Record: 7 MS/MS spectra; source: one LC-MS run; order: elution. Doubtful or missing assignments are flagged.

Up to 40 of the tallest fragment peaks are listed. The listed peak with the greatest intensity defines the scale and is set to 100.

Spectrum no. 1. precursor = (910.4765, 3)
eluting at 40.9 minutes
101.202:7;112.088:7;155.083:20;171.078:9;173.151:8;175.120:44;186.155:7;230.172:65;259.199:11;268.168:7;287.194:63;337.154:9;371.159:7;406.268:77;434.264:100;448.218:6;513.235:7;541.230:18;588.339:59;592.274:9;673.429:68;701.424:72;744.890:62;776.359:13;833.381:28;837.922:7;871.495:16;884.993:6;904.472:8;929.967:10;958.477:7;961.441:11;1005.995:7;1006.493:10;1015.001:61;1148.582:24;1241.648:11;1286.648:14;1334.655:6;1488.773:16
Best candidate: (+229.16)-GFPGLP(+15.99)GPSGEP(+15.99)GK(+229.16)QGPSGSSGER, moderate
Annotated peaks:
112.088  immonium R-NH3
155.083  int PG
171.078  int P(+15.99)G
175.120  y1
230.172  whole tag
259.199  a1
268.168  int PGL
287.194  b1
371.159  int PSGE
406.268  a2
434.264  b2
448.218  y4
541.230  int P(+15.99)GPSGE
588.339  b4
592.274  y6
673.429  a5
701.424  b5
744.890  y13(2+)
776.359  y8
833.381  y9
837.922  y15(2+)
871.495  b7
884.993  b14(2+)
904.472  precursor-H2O(3+)
929.967  y17(2+)
958.477  y18(2+)
961.441  y10
1005.995  y19-H2O(2+)
1006.493  y19-NH3(2+)
1015.001  y19(2+)
1148.582  y22(2+)
1241.648  b11
1488.773  y13

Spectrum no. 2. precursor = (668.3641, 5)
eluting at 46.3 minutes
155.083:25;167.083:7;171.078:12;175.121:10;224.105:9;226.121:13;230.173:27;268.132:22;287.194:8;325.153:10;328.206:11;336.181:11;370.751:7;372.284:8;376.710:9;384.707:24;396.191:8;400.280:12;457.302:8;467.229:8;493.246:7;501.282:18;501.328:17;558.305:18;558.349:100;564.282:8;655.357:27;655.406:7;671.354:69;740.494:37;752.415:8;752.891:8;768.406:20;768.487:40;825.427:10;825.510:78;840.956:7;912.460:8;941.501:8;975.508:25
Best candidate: (+229.16)-GLTGPIGPP(+15.99)GPAGAPGDK(+229.16)GEAGPSGPP(+15.99)GPTGAR, low
Annotated peaks:
155.083  int GP
171.078  int P(+15.99)G
175.121  y1
226.121  int GPA
230.173  whole tag
268.132  int GPP(+15.99)
287.194  b1
325.153  int GPP(+15.99)G
336.181  y7(2+)
372.284  a2
384.707  y8(2+)
396.191  int P(+15.99)GPAG
400.280  b2
467.229  int P(+15.99)GPAGA
493.246  int PP(+15.99)GPAG
501.282  y5
501.328  b3
558.305  y6
558.349  b4
655.406  b5
671.354  y7
740.494  a6
768.406  y8
768.487  b6
825.427  y9
825.510  b7
840.956  y16(2+)
912.460  y10
975.508  y19(2+)

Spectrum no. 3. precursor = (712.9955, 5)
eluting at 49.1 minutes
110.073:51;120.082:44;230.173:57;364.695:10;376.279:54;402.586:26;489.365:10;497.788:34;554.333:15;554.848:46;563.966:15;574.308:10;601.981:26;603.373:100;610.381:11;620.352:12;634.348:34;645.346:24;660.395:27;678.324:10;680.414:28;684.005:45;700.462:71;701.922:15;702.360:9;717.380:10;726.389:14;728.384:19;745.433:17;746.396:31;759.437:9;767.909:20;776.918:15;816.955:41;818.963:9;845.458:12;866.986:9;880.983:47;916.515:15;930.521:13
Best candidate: (+229.16)-TEGGATVTVK(+229.16)DDQVFSM(+15.99)NPPK(+229.16)YDK(+229.16) selected as M+1, very high
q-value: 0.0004
Protein match: Myosin-4 (Myh4, Q5SX39)
Order taken from the database: T1-G4, T8-K10, F15-M17, P20-D23
Annotated peaks:
120.082  immonium F
230.173  whole tag
376.279  y1
402.586  y6(3+)
554.848  y5(2+)
574.308  b4
603.373  y6(2+)
645.346  b5
660.395  y7(2+)
701.922  b10(2+)
728.384  b6-H2O
746.396  b6
759.437  b11(2+)
816.955  b12(2+)
845.458  b7
880.983  b13(2+)
930.521  b14(2+)

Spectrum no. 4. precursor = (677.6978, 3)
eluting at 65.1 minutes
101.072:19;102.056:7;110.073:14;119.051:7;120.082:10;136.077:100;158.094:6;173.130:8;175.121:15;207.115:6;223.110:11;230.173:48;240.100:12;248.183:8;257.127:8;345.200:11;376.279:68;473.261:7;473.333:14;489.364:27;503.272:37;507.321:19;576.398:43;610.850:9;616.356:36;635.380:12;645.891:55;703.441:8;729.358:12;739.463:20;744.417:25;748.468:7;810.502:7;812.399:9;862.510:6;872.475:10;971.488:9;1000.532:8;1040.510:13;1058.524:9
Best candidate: IDTRNELESYAYSLK(+229.16), very high
Precursor mass error: +9.5 ppm
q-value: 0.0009
Protein match: Endoplasmic reticulum chaperone BiP (Hspa5, P20029)
Order taken from the database: I1-E6, L7-E8
Annotated peaks:
102.056  immonium E
136.077  immonium Y
230.173  whole tag
376.279  y1
489.364  y2
576.398  y3
729.358  b6
739.463  y4
810.502  y5
971.488  b8
1040.510  b9-H2O
1058.524  b9

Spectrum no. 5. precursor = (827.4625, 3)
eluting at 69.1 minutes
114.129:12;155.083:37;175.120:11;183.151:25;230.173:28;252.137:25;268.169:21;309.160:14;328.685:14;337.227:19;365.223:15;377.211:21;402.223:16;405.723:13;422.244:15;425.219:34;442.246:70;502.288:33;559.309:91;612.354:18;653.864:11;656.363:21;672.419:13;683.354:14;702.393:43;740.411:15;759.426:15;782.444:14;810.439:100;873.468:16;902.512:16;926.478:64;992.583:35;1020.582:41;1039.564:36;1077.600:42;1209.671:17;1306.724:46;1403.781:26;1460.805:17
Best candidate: (+229.16)-GSQGPPGPIGPPGLIGEQGIP(+15.99)GPR, moderate
Annotated peaks:
155.083  int GP
175.120  y1
230.173  whole tag
252.137  int GPP
268.169  int GPI
309.160  int GPPG
365.223  int PGPI
422.244  int PGPIG
425.219  y4-NH3
442.246  y4
502.288  b3
559.309  b4
612.354  y6
653.864  y13(2+)
656.363  b5
702.393  y14(2+)
740.411  y7
782.444  a7
810.439  b7
926.478  y9
992.583  a9
1020.582  b9
1039.564  y10
1077.600  b10
1209.671  y12
1306.724  y13
1403.781  y14
1460.805  y15

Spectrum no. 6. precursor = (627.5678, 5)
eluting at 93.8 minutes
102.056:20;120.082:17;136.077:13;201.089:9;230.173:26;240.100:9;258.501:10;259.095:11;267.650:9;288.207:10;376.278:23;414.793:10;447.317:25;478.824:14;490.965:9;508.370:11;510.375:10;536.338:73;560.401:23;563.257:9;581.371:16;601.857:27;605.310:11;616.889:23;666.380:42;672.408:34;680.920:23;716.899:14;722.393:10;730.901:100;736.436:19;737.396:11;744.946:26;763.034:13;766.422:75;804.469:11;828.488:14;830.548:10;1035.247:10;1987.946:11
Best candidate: (+229.16)-QK(+229.16)LQDMEEALQQAK(+229.16)EDLAK(+229.16) selected as M+1, very high
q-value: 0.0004
Protein match: Keratin, type II cytoskeletal 1b (Krt77, Q6IFZ6)
Order taken from the database: Q1-L3, E15-D16
Annotated peaks:
102.056  immonium E
201.089  int EA
230.173  whole tag
259.095  int EE
376.278  y1
414.793  b3(2+)
447.317  y2
478.824  b4(2+)
536.338  b5(2+)
560.401  y3
581.371  y6(2+)
601.857  b6(2+)
616.889  y7(2+)
666.380  b7(2+)
672.408  y8-NH3(2+)
680.920  y8(2+)
722.393  b8-NH3(2+)
730.901  b8(2+)
736.436  y9-NH3(2+)
744.946  y9(2+)
766.422  b9(2+)
804.469  y5

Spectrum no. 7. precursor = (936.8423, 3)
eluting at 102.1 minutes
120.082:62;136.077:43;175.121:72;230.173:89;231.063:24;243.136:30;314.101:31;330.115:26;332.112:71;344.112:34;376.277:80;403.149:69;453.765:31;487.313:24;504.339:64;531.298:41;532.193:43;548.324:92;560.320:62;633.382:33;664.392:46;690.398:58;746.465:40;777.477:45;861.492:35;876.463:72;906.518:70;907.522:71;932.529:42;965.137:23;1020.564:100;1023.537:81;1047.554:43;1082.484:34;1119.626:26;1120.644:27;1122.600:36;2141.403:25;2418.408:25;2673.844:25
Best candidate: (+229.16)-LASYLENVQALEEAN(+0.98)ADLEQK(+229.16) selected as M+1, moderate / (+229.16)-LASYLENVQALEEANADLEQK(+229.16) selected as M+2, very low
Deamidation and a 13C precursor both add about 1 Da.
Protein match: Keratin, type I cytoskeletal 27 (Krt27, Q9Z320)
Annotated peaks, assuming the first:
136.077  immonium Y
230.173  whole tag
376.277  y1
487.313  y2-NH3
504.339  y2
633.382  y3
664.392  b4
746.465  y4
777.477  b5
861.492  y5
906.518  b6
907.522  b6 isotope
932.529  y6
1020.564  b7
1047.554  y7
1119.626  b8

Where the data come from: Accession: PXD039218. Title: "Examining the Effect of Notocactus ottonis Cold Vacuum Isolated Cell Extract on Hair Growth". Digestion protease: trypsin. How were the spectra acquired? On Q Exactive, using HCD.